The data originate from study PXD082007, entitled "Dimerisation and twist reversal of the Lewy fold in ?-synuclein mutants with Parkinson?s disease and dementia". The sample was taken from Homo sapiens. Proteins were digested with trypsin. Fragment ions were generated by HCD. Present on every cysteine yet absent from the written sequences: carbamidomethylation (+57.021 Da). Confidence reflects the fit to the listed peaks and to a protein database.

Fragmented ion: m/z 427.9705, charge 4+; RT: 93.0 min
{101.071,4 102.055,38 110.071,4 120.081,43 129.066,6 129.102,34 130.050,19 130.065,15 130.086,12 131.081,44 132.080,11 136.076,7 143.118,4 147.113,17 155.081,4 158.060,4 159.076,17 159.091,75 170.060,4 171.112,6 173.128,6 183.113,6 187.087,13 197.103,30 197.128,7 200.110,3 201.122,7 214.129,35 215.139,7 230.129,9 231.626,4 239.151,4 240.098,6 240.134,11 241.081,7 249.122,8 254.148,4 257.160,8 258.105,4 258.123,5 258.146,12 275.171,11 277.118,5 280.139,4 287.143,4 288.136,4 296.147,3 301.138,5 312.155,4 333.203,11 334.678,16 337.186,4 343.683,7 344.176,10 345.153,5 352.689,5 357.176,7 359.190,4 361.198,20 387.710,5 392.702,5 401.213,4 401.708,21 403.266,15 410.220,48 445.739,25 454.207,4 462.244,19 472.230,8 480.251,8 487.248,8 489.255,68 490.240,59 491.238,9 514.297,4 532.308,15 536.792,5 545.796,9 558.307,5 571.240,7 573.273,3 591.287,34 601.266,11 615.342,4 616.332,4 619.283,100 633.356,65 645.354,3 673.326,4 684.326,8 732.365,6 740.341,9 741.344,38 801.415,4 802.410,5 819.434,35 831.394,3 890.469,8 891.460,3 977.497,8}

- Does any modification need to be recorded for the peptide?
  No, there is none to report.

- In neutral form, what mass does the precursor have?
  First m/z − 1.00728, then × 4: 1707.853 Da.

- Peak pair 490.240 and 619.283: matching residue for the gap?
  Gap of 129.043 observed, consistent with residue mass 129.043 for glutamate (E).

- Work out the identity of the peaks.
  147.113	y1 +K
275.171	y2 +Q
403.266	y3 +K
532.308	y4 +E
633.356	y5 +T
819.434	y6 +W
410.220	y6 2+
890.469	y7 +A
445.739	y7 2+
977.497	y8 +S
489.255	y8 2+
545.796	y9 2+ +L
214.129	b2 +GR
361.198	b3 +F
490.240	b4 +E
619.283	b5 +E
732.365	b6 +L
129.102	y1-H2O
130.086	y1-NH3
257.160	y2-H2O
258.146	y2-NH3
514.297	y4-H2O
615.342	y5-H2O
616.332	y5-NH3
802.410	y6-NH3
401.213	y6-H2O 2+
401.708	y6-NH3 2+
480.251	y8-H2O 2+
536.792	y9-H2O 2+
197.103	b2-NH3
472.230	b4-H2O
601.266	b5-H2O
301.138	b5-H2O 2+
333.203	a3
462.244	a4
591.287	a5
131.081	int(SA-CO)
159.076	int(SA)
173.128	int(LS-CO)
183.113	int(LS-H2O)
201.122	int(LS)
230.129	int(AW-CO)
249.122	int(FE-CO)
258.123	int(AW)
277.118	int(FE)
345.153	int(SAW)
359.190	int(TEK)
487.248	int(TEKQ)
101.071	Imm-Q
102.055	Imm-E
120.081	Imm-F
159.091	Imm-W

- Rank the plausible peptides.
  GRFEELSAWTEKQK (firm, 99%)

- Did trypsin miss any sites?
  Missed cleavage count: 2; located after R2 and K12.

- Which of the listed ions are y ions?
  y1, y2, y3, y4, y5, y6, y7, y8 and y9.

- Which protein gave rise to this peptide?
  Optineurin (OPTN, Q96CV9), residues 67 to 80.

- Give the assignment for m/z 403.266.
  The ion observed at m/z 403.266 is y3. It represents the last 3 residues (KQK), charge 1+.